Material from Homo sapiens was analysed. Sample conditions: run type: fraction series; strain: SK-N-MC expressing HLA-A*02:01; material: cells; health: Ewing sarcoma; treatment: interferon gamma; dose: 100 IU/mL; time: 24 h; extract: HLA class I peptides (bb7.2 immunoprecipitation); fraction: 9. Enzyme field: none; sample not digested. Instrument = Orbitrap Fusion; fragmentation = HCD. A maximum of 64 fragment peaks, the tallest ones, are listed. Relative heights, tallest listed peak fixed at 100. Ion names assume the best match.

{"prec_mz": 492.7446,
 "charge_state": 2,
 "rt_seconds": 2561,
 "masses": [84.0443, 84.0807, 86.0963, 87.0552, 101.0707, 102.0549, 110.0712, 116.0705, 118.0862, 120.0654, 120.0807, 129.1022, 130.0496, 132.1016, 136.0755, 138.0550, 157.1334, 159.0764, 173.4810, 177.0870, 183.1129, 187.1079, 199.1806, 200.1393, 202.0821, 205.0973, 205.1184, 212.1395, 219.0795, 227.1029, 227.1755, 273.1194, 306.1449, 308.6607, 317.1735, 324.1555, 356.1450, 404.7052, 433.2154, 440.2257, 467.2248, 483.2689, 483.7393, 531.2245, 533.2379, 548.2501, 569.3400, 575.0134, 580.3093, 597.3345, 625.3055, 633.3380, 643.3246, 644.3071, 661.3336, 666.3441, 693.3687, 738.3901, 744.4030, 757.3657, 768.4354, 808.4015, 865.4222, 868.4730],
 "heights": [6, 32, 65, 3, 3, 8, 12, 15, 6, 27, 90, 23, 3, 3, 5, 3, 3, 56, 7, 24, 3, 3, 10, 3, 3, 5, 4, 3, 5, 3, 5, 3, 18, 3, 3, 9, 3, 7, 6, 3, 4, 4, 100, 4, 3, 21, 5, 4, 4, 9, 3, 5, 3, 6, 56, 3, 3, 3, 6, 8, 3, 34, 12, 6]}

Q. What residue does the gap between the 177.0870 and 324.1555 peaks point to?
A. The residue mass of phenylalanine (F) is 147.0684, which matches the gap of 147.0685.

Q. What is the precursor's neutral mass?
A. Using (m/z − 1.00728) × 2, the mass is 983.475 Da.

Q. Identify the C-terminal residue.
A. Threonine, T.

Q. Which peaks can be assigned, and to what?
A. 120.0654: y(1), 177.0870: y(2), 324.1555: y(3), 548.2501: b(5), 661.3336: b(6), 808.4015: b(7), 404.7052: b(7)²⁺, 865.4222: b(8), 433.2154: b(8)²⁺, 102.0549: y(1)-H2O, 159.0764: y(2)-H2O, 306.1449: y(3)-H2O, 212.1395: b(2)-CH4SO, 531.2245: b(5)-NH3, 597.3345: b(6)-CH4SO, 643.3246: b(6)-H2O, 644.3071: b(6)-NH3, 744.4030: b(7)-CH4SO, 633.3380: a(6), 483.7393: parent-H2O²⁺, 202.0821: int SN, 205.0973: int FG, 219.0795: int M[+15.9949]A, 273.1194: int ASN, 84.0807: imm(K-NH3), 86.0963: imm(L/I), 87.0552: imm(N), 120.0807: imm(F)

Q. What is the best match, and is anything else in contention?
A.
* KM[+15.9949]ASNIFGT [0.98]

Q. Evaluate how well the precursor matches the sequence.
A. Theory gives m/z 492.7446; the error is then 0.0 ppm.